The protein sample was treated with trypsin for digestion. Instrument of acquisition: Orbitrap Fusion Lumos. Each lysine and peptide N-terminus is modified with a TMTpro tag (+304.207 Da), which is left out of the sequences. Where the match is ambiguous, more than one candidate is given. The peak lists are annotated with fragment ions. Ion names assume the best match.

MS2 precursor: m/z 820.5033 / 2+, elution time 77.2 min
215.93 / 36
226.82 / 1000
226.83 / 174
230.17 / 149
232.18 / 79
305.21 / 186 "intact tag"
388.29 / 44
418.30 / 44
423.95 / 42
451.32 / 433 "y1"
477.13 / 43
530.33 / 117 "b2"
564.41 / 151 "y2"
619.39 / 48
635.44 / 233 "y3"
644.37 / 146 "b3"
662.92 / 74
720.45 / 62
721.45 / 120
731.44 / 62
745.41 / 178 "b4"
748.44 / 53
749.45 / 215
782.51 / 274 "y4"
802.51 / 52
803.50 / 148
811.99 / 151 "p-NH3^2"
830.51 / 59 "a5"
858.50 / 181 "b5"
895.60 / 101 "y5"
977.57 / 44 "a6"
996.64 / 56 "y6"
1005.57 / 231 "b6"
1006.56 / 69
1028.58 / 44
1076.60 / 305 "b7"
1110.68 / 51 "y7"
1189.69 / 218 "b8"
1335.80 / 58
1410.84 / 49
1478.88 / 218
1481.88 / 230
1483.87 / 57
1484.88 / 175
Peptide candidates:
- PQNTLFAIK - near certain
Formula: C64[13C]14H128N14[15N]4O19
Explained intensity: 48%
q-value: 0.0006
Neutral mass: 1638.992 Da
Termini: one end was not made by the enzyme